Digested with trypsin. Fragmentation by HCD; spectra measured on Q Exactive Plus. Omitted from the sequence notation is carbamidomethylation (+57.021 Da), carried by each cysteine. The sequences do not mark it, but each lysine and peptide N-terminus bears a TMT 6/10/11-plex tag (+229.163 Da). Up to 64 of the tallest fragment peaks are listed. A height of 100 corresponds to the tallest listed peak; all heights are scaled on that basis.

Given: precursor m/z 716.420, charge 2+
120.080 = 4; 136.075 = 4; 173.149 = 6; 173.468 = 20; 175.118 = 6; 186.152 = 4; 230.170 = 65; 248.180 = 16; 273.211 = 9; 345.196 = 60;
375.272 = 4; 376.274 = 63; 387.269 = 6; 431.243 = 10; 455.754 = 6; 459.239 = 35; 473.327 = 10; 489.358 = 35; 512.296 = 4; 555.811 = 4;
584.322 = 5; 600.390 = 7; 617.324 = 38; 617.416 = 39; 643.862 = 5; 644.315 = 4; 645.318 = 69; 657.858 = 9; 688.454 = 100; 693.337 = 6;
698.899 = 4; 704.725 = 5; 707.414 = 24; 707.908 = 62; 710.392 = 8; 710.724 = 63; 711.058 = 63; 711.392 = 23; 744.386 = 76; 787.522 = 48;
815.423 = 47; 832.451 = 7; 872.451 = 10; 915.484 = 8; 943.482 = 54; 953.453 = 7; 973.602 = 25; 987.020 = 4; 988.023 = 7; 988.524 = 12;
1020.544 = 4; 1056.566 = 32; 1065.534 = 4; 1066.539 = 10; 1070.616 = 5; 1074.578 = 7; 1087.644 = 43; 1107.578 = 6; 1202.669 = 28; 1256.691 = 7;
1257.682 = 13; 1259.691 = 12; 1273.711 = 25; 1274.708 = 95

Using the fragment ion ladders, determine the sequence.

A precursor at m/z 716.420 with charge 2+ means a neutral mass of 1430.825 Da.

Take water plus a proton (19.018) as the start and read the y series from the C-terminus:
y1 376.274: +357.256 = K(+229.16)
y2 489.358: +113.084 = L/I
y3 617.416: +128.058 = Q
y4 688.454: +71.038 = A
y5 787.522: +99.068 = V
y6 973.602: +186.080 = W
y7 1087.644: +114.042 = N
The whole peptide (MH+) lies 344.19 above the last y ion, matching D with the terminal +229.16

b ions read from the N-terminal end; the starting point is a proton (1.007):
b1 345.196: +344.189 = D with the terminal +229.16
b2 459.239: +114.043 = N
b3 645.318: +186.079 = W
b4 744.386: +99.068 = V
b5 815.423: +71.037 = A
b6 943.482: +128.059 = Q
b7 1056.566: +113.084 = L/I
The gap from the last b ion to the whole peptide (MH+, less water) is 357.26, which corresponds to K(+229.16)

Calculated mass 1430.829 Da; matched peptide DNWVAQLK. Telling L from I takes more than these masses.

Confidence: 99%
Interpreted peaks: 376.27 is y1 +K | 489.36 is y2 +L | 617.42 is y3 +Q | 688.45 is y4 +A | 787.52 is y5 +V | 973.60 is y6 +W | 1087.64 is y7 +N | 345.20 is b1 +D | 459.24 is b2 +N | 645.32 is b3 +W | 744.39 is b4 +V | 815.42 is b5 +A | 943.48 is b6 +Q | 1056.57 is b7 +L | 600.39 is y3-NH3 | 1070.62 is y7-NH3 | 431.24 is a2 | 617.32 is a3 | 915.48 is a6 | 707.41 is precursor-H2O(2+) | 707.91 is precursor-NH3(2+) | 230.17 is cleaved tag